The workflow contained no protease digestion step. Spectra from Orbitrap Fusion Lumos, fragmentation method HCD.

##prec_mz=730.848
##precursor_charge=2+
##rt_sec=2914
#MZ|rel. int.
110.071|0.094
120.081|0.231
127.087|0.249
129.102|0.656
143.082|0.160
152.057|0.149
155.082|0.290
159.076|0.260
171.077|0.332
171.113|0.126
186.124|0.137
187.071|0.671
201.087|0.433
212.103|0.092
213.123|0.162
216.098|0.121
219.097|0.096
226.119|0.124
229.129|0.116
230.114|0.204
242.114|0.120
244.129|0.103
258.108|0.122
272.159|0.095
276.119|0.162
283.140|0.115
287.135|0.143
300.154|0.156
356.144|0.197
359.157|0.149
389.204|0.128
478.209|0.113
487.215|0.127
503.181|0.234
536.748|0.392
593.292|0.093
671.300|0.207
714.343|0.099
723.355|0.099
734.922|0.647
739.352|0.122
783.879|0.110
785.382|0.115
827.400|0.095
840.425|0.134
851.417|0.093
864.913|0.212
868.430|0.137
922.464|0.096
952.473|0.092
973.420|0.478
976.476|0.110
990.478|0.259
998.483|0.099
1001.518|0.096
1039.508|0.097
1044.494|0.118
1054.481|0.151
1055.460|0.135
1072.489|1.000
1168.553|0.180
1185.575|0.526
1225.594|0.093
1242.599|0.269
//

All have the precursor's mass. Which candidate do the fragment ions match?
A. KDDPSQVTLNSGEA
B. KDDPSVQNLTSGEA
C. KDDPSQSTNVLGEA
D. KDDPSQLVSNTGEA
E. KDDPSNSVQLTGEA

Answer: C, KDDPSQSTNVLGEA. b and y ion matches: 8 for A, 7 for B, 13 for C, 8 for D and 7 for E.

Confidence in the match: very strong, 99%
What each peak is: 1072.489 -> b10, 1185.575 -> b11, 973.420 -> b9, 201.087 -> y2-H2O, 536.748 -> b10++, 1242.599 -> b12, 671.300 -> b6, 1168.553 -> b11-NH3, 276.119 -> y3, 300.154 -> internal-LGE, 1054.481 -> b10-H2O, 359.157 -> b3, 1055.460 -> b10-NH3, 389.204 -> y4, 487.215 -> b9++, 226.119 -> b2-H2O, 258.108 -> y3-H2O, 1044.494 -> a10, 478.209 -> b9-H2O++, 244.129 -> b2, 219.097 -> y2, 593.292 -> b11++